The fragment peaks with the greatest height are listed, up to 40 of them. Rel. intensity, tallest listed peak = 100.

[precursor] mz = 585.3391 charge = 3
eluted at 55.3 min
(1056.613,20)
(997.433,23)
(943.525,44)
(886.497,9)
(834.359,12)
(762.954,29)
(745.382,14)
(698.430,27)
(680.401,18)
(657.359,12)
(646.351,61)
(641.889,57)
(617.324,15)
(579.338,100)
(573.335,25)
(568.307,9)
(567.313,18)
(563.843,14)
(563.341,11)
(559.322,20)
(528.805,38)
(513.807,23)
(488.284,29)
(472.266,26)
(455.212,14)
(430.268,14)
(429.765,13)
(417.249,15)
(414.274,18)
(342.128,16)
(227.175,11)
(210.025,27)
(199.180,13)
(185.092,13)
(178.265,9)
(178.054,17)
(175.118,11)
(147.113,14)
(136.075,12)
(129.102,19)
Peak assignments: 129.102 is y1-H2O, 147.113 is y1, 199.180 is LL-CO internal, 227.175 is LL internal, 342.128 is b3-NH3, 414.274 is y4, 455.212 is b4-NH3, 472.266 is y9(2+), 528.805 is y10(2+), 567.313 is b5-H2O, 568.307 is b5-NH3, 579.338 is parent-H2O(3+), 641.889 is y12(2+), 657.359 is y6, 680.401 is b6-H2O, 698.430 is y13(2+), 762.954 is y14(2+), 886.497 is y8, 943.525 is y9, 1056.613 is y10
Best match: QTELLLLGTKENPGLK
Posterior probability: 99%
Other contenders: none
Modifications: none | Elemental formula: C78H136N20O25 | Share of listed intensity explained: 58% | From protein: Peroxisomal sarcosine oxidase (Pipox, Q9D826) | Stretches of unproven order: Q1-T2, T9-K10, E11-N12, P13-L15

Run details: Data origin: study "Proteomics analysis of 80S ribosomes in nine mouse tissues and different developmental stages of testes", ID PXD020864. In terms of species, the sample is from Mus musculus. The study profiles the protein composition of 80S monosomes purified from nine adult mouse tissues to look for tissue-specific ribosome heterogeneity. It also profiles testes at 1, 2, 3 and 4 weeks after birth to follow ribosome composition during testis development. 80S monosomes isolated; proteins extracted in urea buffer, trypsin digested, desalted on tC18 Sep-Pak; nanoLC (Easy-nLC 1200, PepMap C18 trap and 25 cm analytical column) coupled to Orbitrap Fusion Lumos. Experimental condition: material: kidney; time: adult; extract: 80S ribosome (monosome) proteins. The proteins had been digested by trypsin. MS instrument: Orbitrap Fusion Lumos | fragmentation: HCD.